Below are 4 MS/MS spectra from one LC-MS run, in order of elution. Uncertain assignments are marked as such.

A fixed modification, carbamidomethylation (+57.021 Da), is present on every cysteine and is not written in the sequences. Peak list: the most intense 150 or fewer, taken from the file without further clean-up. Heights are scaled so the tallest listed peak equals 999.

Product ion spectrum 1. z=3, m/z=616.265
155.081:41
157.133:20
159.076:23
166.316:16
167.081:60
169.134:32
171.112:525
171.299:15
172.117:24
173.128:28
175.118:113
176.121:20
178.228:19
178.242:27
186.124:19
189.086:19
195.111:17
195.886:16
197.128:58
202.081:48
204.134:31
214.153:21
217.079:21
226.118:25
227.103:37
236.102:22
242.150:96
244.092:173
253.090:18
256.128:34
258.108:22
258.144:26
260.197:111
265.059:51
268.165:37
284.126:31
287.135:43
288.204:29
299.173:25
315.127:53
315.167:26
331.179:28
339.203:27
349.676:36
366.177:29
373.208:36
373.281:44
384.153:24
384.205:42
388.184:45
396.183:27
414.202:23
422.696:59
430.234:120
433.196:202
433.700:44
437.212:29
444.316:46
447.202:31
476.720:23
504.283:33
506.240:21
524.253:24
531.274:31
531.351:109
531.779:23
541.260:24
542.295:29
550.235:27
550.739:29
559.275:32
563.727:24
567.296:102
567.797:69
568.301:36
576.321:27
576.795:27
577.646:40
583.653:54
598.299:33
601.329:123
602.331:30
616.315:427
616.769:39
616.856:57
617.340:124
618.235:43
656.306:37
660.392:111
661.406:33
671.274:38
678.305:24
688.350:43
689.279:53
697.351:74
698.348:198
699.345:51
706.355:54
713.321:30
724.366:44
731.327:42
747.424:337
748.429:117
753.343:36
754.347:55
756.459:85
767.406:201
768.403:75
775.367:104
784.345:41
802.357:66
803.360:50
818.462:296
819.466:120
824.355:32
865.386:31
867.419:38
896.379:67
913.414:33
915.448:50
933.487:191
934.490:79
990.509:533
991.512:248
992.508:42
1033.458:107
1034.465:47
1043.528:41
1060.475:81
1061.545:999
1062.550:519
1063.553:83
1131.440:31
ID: unknown

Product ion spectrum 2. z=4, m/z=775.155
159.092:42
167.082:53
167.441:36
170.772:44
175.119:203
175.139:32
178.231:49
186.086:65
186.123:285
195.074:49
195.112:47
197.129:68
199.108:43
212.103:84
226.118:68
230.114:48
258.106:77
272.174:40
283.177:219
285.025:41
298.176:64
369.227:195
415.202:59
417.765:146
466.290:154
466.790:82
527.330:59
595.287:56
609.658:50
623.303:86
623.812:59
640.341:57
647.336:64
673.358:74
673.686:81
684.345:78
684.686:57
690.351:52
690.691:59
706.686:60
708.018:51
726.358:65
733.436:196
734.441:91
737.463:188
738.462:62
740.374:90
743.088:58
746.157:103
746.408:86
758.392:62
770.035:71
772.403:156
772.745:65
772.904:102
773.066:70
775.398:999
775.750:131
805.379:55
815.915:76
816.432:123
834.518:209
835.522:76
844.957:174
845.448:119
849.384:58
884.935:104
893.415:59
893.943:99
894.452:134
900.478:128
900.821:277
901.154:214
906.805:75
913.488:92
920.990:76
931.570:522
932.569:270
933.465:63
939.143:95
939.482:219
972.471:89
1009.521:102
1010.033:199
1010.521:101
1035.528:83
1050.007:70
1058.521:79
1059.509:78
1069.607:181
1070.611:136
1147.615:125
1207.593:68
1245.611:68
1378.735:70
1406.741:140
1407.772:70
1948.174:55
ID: PGKPGVGDVSRPFSPPIHSSS[Phospho]PPPIAPLAR (confidence 55%) or PGKPGVGDVSRPFSPPIHS[Phospho]SSPPPIAPLAR (confidence 20%) or PGKPGVGDVSRPFSPPIHSS[Phospho]SPPPIAPLAR (confidence 15%)
Too few site-determining ions to place the modification firmly.
Fragment matches, taking the likeliest candidate: 175.119 y1+, 527.330 y5+, 737.463 y7+, 834.518 y8+, 417.765 y8++, 931.570 y9+, 466.290 y9++, 906.805 y26+++, 939.143 y27+++, 283.177 b3+, 1147.615 b12+, 844.957 b17++, 913.488 b18++, 893.943 y17-NH3++, 690.351 b8-H2O+, 466.790 y9++ isotope, 738.462 y7+ isotope, 835.522 y8+ isotope, 894.452 y17-NH3++ isotope, 932.569 y9+ isotope, 939.482 y27+++ isotope

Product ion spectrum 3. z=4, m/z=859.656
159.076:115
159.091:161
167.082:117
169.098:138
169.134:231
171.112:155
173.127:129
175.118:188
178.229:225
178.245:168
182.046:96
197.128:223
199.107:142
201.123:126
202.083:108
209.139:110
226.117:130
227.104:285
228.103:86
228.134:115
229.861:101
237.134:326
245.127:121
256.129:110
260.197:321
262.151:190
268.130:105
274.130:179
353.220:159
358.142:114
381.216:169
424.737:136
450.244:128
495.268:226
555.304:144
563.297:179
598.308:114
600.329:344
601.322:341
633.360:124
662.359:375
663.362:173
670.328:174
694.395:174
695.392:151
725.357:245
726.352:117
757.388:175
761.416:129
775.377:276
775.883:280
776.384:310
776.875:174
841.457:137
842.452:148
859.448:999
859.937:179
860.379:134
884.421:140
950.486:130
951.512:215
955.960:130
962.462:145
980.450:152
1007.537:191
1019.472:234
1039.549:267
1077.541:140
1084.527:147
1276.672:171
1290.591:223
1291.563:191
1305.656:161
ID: HVPASAVVS[Phospho]SAMNSAPVLGTSPSS[Phospho]PTFTFALSR picked at isotope +2 (confidence 25%) or HVPASAVVSS[Phospho]AMNSAPVLGTSPSS[Phospho]PTFTFALSR picked at isotope +2 (confidence 20%) or HVPASAVVSSAMNSAPVLGTS[Phospho]PSS[Phospho]PTFTFALSR picked at isotope +2 (confidence 5%)
Too few site-determining ions to place the modification firmly.
Fragment matches, taking the likeliest candidate: 175.118 y1+, 262.151 y2+, 694.395 y6+, 841.457 y7+, 1039.549 y9+, 237.134 b2+, 563.297 b6+, 662.359 b7+, 761.416 b8+, 381.216 b8++, 245.127 y2-NH3+, 598.308 y11-H3PO4++, 209.139 a2+, 256.129 internal-PAS, 663.362 b7+ isotope

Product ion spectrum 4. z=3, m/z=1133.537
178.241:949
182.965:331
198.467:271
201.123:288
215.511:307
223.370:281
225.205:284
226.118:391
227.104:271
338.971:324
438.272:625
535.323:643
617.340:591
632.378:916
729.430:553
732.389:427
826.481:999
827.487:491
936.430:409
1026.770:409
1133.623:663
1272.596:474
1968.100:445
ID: VMTTLSVLLGVDLGSMDEEEEAAT[Phospho]PPPPPPPK picked at isotope +1 (confidence 50%) or VMTTLSVLLGVDLGS[Phospho]MDEEEEAATPPPPPPPK picked at isotope +1 (confidence 5%)
Too few site-determining ions to place the modification firmly.
Fragment matches, taking the likeliest candidate: 438.272 y4+, 535.323 y5+, 632.378 y6+, 729.430 y7+, 826.481 y8+, 732.389 b7+, 201.123 internal-LS, 827.487 y8+ isotope

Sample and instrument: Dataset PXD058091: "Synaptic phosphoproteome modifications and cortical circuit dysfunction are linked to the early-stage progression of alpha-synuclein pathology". Sampled organism(s): Mus musculus. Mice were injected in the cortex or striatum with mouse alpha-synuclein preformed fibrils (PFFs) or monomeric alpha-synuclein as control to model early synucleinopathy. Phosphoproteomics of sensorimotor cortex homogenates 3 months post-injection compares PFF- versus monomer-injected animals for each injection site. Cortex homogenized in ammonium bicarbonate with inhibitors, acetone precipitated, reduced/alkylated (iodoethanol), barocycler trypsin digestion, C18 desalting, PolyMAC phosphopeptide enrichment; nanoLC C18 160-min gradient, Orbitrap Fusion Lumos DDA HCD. Protease for the digest: trypsin. Spectra were acquired by HCD fragmentation; the instrument was Orbitrap Fusion Lumos.